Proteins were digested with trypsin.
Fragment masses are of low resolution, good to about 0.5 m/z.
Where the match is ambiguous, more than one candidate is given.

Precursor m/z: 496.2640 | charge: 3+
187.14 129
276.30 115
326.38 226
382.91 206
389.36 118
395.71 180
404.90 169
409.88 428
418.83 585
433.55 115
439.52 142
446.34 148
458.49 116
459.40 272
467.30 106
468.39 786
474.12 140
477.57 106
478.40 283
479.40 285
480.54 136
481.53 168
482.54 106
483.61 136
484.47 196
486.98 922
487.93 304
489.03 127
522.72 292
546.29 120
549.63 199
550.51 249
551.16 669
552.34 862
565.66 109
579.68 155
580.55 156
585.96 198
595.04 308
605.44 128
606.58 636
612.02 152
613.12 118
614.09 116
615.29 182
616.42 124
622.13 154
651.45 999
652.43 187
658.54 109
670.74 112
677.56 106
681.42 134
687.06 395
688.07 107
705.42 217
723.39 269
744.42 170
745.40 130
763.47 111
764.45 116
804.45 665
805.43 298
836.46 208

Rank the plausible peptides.
NKTYDTLVYEIK
ID confidence: very high
Not ruled out: nothing close

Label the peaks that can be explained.
389.36 [y3], 552.34 [y4], 651.45 [y5], 764.45 [y6], 382.91 [y6(2+)], 433.55 [y7(2+)], 687.06 [y11(2+)], 723.39 [b6], 836.46 [b7], 418.83 [b7(2+)], 468.39 [b8(2+)], 409.88 [b7-H2O(2+)], 652.43 [y5 M+1]

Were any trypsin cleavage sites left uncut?
Missed cleavages: 1; C-terminal to K2.